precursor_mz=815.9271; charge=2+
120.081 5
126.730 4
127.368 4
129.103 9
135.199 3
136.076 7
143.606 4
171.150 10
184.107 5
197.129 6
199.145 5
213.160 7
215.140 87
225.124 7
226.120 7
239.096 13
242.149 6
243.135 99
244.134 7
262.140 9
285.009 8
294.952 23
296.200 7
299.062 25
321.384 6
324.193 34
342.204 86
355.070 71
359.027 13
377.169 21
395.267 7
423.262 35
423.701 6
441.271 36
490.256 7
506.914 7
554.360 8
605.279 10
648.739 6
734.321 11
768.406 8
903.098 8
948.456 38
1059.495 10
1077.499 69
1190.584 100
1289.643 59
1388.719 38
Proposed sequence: EIVVLETLEDIDKN(+0.98)
Estimated probability: 0.99
Precursor error: +2.9 ppm | Share of listed intensity explained: 74% | Organism: Homo sapiens | Neutral mass: 1629.840 Da
Peak annotations: y10 (1190.58), b2 (243.14), a2 (215.14), b3 (342.20), y9 (1077.50), y11 (1289.64), y8 (948.46), y12 (1388.72), b4 (441.27), b4-H2O (423.26), b3-H2O (324.19), y3 (377.17), y6 (734.32), internal-VV-CO (171.15), y5 (605.28), y9-H2O (1059.50), y2 (262.14), b5 (554.36), b2-H2O (225.12), internal-IV (213.16), y4 (490.26), internal-VV (199.15)

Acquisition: The sample analysed here came from Homo sapiens. Method used for fragmentation: HCD.